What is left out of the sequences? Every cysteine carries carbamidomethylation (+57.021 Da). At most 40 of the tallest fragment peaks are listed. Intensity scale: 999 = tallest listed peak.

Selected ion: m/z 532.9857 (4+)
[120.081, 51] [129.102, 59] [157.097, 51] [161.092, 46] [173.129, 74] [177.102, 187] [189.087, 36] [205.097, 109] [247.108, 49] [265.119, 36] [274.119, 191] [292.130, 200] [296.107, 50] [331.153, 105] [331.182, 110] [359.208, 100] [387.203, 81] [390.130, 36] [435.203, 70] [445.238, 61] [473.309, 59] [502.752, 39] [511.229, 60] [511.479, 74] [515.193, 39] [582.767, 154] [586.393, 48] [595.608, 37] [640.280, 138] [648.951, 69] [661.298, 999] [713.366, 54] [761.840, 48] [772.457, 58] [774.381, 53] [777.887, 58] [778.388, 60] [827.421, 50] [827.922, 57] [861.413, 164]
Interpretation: SPCYVDKN(deam)CDLDVACRR
Conf.: 0.99
Modifications: deamidation on N8 | Precursor error: +0.0 ppm | Explained intensity: 21% | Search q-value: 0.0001 | Protein match: Aldehyde dehydrogenase, dimeric NADP-preferring (ALDH3A1, P30838) | Position in protein: 215-231 | Organism: Homo sapiens | Measured neutral mass: 2127.914 Da
Matched peaks: y5²⁺ at 331.182 | y7²⁺ at 445.238 | y8²⁺ at 502.752 | y9²⁺ at 582.767 | y10²⁺ at 640.280 | y12²⁺ at 761.840 | y14³⁺ at 595.608 | y15³⁺ at 648.951 | y16⁴⁺ at 511.229 | a2 at 157.097 | y16⁴⁺ M+1 at 511.479

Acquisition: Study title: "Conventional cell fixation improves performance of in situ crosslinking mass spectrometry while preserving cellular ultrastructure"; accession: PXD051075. Species listed for the study: Escherichia coli and Homo sapiens. Sample details: strain: A549; material: cells; treatment: no fixation; dose: 1 mM labeling reagent; time: 30 min labeling; medium: Ham's F-12K with 10% FBS. Peptides were produced with trypsin as the protease. Fragmentation was carried out by HCD, with Orbitrap Eclipse as the instrument.